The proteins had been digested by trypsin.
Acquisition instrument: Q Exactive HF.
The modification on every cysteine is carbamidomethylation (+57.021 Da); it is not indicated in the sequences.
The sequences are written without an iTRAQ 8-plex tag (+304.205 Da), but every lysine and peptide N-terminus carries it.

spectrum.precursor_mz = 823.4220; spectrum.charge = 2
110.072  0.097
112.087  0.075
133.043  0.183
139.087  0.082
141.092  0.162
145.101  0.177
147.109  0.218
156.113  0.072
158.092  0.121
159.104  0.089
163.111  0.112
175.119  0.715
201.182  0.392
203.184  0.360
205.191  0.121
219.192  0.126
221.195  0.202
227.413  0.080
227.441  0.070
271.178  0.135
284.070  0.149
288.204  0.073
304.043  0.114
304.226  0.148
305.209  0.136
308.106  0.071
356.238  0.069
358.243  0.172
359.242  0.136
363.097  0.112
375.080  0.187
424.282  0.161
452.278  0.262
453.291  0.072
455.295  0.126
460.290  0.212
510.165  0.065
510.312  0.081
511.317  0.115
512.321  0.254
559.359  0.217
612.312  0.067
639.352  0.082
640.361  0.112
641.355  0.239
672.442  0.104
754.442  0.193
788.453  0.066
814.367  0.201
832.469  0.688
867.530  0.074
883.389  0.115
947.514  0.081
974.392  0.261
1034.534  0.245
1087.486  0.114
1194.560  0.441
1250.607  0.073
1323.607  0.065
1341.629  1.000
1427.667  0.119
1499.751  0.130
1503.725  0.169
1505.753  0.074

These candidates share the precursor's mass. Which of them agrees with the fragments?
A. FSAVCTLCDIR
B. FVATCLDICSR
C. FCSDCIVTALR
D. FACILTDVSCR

Candidate C. The counts of b and y ions that match are 4 for A, 3 for B, 15 for C and 3 for D.

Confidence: confident, 99%
Matched peaks: imm R-NH3 (112.09), imm C(cam) (133.04), y1-NH3 (158.09), y1 (175.12), y2-NH3 (271.18), y2 (288.20), y3 (359.24), internal CSD (363.10), a1 (424.28), b1 (452.28), y4 (460.29), y5 (559.36), b2 (612.31), y6 (672.44), b4 (814.37), y7 (832.47), y8 (947.51), b5 (974.39), y9 (1034.53), b6 (1087.49), y10 (1194.56)